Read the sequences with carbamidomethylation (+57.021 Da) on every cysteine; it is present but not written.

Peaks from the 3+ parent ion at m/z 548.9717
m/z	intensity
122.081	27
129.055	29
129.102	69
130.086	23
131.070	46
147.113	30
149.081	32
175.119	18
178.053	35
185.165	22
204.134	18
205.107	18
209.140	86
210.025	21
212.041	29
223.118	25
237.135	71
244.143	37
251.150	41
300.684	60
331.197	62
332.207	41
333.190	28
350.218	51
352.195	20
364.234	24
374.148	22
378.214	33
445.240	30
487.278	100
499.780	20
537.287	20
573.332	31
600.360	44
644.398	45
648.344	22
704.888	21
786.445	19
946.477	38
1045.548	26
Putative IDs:
1) HVLHLVCNVKNPSK (confident)
Chemical formula: C72H121N23O19S | Theoretical neutral mass: 1643.8930 Da | Mass error: +0.2 ppm | Bond coverage: 10 of 13 | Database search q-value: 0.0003 | Protein match: Homocysteine-responsive endoplasmic reticulum-resident ubiquitin-like domain member 1 protein (Herpud1, Q9JJK5) | Location: 80-93 | Species: Mus musculus | Precursor neutral mass: 1643.893 Da | Residues whose order the peaks leave open: H1-V2, N8-V9, P12-S13
Labelled peaks: 147.113 y1, 331.197 y3, 445.240 y4, 573.332 y5, 786.445 y7, 946.477 y8, 1045.548 y9, 648.344 y11^2, 704.888 y12^2, 237.135 b2, 350.218 b3, 487.278 b4, 244.143 b4^2, 600.360 b5, 300.684 b5^2, 129.102 y1-H2O, 130.086 y1-NH3, 332.207 b3-H2O, 209.140 a2, 251.150 LH internal, 364.234 LHL internal, 374.148 VCN internal

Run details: The sample analysed here came from Mus musculus. Conditions of this sample: material: testis lysate; time: 17-18 days postpartum; treatment: anti-DICER immunoprecipitation; extract: immunoprecipitate, on-bead trypsin digest. Enzyme used for proteolysis: trypsin. Fragmentation was carried out by HCD, with Q Exactive HF-X as the instrument.